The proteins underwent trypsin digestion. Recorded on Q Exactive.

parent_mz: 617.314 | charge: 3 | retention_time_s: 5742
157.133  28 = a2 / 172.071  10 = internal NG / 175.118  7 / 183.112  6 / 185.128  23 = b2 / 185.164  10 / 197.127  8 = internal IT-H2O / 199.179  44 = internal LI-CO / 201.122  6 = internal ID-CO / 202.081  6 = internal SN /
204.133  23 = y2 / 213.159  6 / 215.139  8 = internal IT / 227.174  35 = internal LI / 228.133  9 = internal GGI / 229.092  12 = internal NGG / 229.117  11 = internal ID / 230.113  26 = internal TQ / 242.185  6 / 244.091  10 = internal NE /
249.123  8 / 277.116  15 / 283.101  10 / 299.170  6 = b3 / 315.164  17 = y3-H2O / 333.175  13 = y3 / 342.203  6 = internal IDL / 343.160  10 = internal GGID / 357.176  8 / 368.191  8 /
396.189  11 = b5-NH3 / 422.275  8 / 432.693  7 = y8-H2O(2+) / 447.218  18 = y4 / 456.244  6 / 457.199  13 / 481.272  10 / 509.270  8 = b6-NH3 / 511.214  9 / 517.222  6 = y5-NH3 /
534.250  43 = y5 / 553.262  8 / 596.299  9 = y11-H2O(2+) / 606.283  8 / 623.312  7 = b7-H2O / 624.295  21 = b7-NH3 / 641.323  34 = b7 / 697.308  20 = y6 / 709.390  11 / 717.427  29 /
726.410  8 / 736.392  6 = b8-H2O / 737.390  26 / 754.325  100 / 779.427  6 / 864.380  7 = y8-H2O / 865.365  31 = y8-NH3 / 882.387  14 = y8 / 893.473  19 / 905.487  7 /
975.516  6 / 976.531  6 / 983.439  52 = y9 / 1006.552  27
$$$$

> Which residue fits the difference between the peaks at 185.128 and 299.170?
gap=114.042; residue=asparagine (N); residue mass=114.043

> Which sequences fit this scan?
LANGGIDLITQGYSNEGK 99%

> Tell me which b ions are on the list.
b2, b3 and b7.

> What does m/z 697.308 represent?
The peak at m/z 697.308 is assigned to y6, which represents the last 6 residues (YSNEGK), charge 1+.